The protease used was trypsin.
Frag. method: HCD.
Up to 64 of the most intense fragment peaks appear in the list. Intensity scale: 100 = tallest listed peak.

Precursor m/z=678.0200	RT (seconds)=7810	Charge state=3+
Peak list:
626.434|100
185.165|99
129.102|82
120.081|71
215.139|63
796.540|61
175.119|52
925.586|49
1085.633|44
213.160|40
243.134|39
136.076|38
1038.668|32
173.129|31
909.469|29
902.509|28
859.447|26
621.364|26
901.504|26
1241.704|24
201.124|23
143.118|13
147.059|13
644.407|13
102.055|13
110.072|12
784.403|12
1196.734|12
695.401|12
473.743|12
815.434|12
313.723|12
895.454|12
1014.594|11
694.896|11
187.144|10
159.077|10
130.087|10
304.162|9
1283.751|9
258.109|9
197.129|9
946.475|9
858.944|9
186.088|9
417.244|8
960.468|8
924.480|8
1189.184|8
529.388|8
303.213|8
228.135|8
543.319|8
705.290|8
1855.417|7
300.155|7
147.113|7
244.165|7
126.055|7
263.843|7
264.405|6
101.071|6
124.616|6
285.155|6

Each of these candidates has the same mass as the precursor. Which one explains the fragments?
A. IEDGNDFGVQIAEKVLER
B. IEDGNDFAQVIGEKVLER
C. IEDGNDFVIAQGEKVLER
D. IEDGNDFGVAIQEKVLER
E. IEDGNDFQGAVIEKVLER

IEDGNDFGVAIQEKVLER (D). Totals of matched b and y ions: 11 for A, 9 for B, 9 for C, 13 for D and 9 for E.

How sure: probable
Peak identities: 120.081 is immonium F, 215.139 is a2, 175.119 is y1, 1085.633 is y9, 243.134 is b2, 902.509 is y7 M+1, 621.364 is y11 2+, 901.504 is y7, 1241.704 is y11, 644.407 is y5, 102.055 is immonium E, 695.401 is y12 2+ M+1, 895.454 is y16 2+, 1014.594 is y8, 694.896 is y12 2+, 304.162 is y2, 417.244 is y3, 228.135 is int. GVA, 543.319 is y9 2+, 101.071 is immonium Q